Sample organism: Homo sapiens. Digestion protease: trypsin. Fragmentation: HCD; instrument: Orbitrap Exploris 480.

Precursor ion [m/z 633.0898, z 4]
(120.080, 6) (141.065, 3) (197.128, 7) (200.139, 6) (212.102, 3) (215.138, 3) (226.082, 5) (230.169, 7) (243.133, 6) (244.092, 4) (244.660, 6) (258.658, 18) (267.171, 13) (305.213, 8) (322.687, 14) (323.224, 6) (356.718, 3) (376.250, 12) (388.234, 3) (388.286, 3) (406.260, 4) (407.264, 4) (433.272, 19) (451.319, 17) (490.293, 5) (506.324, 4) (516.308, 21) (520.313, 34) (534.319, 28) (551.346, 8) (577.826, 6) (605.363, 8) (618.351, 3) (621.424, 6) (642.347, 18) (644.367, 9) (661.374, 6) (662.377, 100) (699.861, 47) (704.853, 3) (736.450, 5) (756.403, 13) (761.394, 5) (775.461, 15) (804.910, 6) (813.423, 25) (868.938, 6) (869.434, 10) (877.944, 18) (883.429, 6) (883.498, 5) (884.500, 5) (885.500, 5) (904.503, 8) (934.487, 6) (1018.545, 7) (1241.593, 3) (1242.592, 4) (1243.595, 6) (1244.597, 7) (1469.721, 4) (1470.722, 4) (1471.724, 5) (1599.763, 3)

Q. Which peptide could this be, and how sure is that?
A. [TMTpro]-AGTQIENIDEDFRDGLK[TMTpro]
Certainty: high

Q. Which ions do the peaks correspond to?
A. b4 (662.38), y9++ (699.86), y6++ (520.31), b3 (534.32), y11++ (813.42), b3-H2O (516.31), b2 (433.27), y8++ (642.35), y12++ (877.94), y1 (451.32), b5 (775.46), y10++ (756.40), b1 (376.25), y12-NH3++ (869.43), b4-H2O (644.37), cleaved tag (305.21), b6 (904.50), b7 (1018.55), y3 (621.42), imm F (120.08), y12-H2O++ (868.94), y13++ (934.49), internal-IE (243.13), y11-NH3++ (804.91), y7++ (577.83), internal-EN-H2O (226.08), y4 (736.45), internal-EN (244.09), a3 (506.32), internal-IE-CO (215.14)

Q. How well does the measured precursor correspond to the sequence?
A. The theoretical m/z is 633.0915, which gives an error of -2.6 ppm.

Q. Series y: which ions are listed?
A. y1, y3, y4, y6, y7, y8, y9, y10, y11, y12 and y13.

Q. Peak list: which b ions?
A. b1, b2, b3, b4, b5, b6 and b7.